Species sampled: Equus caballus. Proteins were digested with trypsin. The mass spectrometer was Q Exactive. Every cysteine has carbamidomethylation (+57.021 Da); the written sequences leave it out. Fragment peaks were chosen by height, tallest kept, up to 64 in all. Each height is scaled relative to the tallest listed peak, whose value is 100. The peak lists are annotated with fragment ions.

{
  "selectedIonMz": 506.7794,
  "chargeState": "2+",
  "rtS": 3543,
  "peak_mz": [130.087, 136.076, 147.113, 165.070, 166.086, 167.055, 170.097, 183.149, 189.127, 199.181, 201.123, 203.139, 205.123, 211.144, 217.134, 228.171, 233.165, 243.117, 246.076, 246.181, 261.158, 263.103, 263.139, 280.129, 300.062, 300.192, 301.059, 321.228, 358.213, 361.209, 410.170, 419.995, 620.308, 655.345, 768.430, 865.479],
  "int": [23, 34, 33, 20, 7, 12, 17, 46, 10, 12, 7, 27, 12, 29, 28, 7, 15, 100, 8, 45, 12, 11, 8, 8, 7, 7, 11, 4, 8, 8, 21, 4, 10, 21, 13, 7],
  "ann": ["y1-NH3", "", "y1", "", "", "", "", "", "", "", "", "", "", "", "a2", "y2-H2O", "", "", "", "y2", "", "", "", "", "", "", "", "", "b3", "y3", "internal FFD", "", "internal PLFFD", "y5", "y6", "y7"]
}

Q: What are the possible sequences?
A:
- FPLFFDVK | confident, 99%

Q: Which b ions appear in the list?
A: b3.

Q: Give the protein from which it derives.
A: Prothrombin (F2, F7BFJ1), residues 320 to 327.

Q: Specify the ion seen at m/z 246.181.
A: mz=246.181; ion=y2; description=the last 2 residues (VK), charge 1+